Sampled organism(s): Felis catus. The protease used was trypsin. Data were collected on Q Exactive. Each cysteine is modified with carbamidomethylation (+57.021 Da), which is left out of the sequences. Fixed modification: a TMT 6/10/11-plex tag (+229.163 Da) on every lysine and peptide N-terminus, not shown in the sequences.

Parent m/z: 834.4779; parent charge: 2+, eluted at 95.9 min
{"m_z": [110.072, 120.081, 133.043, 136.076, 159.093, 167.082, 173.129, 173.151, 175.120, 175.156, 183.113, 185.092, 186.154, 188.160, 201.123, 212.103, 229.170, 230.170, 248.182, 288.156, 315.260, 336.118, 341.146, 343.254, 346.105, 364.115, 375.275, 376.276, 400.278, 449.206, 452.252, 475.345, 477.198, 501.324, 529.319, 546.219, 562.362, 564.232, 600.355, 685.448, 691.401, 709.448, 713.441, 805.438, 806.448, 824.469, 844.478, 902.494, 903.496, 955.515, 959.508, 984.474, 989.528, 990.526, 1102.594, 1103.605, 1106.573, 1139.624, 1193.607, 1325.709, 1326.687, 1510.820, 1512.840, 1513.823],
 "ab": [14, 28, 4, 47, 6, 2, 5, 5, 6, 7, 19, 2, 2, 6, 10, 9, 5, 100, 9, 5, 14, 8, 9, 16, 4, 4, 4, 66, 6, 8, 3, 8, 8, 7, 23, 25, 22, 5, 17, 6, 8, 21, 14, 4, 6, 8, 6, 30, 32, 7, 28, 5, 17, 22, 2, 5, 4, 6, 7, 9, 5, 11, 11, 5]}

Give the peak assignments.
376.28 -> y1, 475.35 -> y2, 709.45 -> y4, 824.47 -> y5, 955.52 -> y6, 1139.62 -> y8, 1325.71 -> y10, 343.25 -> b1, 400.28 -> b2, 529.32 -> b3, 600.36 -> b4, 713.44 -> b5, 844.48 -> b6, 959.51 -> b7, 1106.57 -> b8, 1193.61 -> b9, 315.26 -> a1, 501.32 -> a3, 685.45 -> a5, 449.21 -> int DFSV, 120.08 -> immonium F, 230.17 -> whole tag

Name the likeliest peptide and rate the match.
- LGEALMDFSVK, probability 99%

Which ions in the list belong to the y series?
y1, y2, y4, y5, y6, y8 and y10.